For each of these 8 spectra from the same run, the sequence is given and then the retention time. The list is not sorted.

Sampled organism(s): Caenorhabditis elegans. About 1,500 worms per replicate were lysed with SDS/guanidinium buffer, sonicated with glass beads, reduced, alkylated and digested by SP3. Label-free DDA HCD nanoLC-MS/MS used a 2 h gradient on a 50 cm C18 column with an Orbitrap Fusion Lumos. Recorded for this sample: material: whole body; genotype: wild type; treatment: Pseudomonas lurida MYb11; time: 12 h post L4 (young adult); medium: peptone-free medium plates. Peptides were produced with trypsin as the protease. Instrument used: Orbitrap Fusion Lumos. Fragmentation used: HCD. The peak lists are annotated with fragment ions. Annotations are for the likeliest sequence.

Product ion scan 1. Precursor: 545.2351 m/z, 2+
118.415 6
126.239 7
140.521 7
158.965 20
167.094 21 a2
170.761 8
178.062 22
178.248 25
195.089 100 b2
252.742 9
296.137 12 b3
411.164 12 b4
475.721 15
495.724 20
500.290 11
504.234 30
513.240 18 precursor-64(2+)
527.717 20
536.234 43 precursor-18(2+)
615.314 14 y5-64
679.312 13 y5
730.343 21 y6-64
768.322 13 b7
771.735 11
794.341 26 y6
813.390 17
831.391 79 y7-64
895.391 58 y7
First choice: GHTDDIEM(ox)R (confidence 99%)
RT: 23.5 min

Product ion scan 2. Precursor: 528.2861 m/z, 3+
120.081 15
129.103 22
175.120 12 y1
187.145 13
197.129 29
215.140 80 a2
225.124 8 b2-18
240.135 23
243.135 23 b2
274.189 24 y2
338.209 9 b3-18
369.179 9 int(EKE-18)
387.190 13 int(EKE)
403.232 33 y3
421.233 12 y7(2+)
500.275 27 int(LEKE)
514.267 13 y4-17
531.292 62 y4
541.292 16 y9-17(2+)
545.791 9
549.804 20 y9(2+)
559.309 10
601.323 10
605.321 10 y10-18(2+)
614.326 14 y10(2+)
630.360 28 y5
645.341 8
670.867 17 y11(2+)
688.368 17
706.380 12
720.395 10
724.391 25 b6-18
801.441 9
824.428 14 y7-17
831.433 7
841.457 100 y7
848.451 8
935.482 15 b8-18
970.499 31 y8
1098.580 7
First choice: EILEKEPNVQEVR (confidence 99%)
RT: 71.9 min

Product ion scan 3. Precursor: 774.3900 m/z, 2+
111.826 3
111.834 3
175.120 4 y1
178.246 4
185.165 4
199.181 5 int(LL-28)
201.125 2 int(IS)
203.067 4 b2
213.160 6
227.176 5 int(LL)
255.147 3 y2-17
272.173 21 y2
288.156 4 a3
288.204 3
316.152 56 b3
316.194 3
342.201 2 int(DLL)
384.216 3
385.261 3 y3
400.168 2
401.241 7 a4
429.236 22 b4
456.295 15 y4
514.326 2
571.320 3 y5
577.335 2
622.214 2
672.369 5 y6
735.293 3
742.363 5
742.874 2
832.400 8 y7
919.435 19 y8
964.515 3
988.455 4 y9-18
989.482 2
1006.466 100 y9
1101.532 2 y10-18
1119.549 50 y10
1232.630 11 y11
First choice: SDLLISSC(cam)TDAIPR (confidence 99%)
RT: 111.8 min

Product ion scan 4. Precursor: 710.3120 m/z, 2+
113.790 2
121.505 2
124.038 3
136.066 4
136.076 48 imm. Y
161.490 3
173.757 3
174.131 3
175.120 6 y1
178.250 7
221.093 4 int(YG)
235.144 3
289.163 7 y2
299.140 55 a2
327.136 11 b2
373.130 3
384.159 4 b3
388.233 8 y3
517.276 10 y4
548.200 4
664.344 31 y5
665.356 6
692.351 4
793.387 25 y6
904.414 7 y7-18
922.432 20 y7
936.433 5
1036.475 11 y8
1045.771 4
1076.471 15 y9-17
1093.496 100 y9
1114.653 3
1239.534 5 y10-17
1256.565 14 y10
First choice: YYGNEEFEVNR (confidence 99%)
RT: 81.1 min

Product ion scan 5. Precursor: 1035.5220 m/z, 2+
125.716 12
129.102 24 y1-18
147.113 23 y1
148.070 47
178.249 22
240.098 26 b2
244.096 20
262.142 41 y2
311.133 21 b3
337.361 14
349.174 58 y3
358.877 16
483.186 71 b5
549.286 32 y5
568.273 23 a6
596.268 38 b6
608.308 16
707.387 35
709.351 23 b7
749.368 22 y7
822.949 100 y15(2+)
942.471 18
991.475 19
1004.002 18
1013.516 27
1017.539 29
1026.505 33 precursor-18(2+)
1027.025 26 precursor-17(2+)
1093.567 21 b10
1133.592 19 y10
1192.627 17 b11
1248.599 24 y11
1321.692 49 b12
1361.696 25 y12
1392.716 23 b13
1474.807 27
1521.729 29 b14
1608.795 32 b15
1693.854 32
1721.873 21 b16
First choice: (pyro)-QQADGLIIDRVEAESLSDK (confidence 99%)
RT: 130.1 min

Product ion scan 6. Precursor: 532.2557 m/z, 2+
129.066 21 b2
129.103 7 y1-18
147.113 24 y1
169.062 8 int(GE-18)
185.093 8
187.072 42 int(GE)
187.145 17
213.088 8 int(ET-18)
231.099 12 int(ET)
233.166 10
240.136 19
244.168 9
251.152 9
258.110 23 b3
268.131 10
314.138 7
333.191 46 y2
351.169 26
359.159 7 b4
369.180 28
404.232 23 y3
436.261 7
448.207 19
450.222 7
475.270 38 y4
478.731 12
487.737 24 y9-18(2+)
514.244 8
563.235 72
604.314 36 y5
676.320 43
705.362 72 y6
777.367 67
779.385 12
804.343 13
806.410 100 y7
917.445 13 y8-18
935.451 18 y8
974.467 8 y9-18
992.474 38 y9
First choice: AGETTEAAWK (confidence 99%)
RT: 47.6 min

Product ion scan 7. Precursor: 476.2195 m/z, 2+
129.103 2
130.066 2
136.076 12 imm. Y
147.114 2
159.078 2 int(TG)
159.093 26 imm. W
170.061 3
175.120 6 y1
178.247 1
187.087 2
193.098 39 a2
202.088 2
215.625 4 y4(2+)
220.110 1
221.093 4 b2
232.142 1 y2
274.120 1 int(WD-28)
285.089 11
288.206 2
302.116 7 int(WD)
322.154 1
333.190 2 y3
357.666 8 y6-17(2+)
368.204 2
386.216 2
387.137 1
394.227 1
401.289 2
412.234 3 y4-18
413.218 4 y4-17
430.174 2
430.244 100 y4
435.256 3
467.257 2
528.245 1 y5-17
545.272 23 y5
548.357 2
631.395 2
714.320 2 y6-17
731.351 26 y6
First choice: GYWDPTGR (confidence 99%)
RT: 79.0 min

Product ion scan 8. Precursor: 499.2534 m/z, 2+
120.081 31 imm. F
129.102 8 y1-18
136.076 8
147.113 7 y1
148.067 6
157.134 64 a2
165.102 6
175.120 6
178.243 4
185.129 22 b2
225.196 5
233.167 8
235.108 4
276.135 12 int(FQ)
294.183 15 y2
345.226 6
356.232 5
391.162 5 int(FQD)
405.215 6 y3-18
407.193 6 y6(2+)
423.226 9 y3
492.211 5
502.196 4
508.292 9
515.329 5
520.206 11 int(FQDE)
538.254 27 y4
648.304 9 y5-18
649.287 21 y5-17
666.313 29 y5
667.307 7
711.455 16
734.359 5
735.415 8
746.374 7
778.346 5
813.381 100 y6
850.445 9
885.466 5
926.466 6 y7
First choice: ALFQDEFK (confidence 99%)
RT: 103.3 min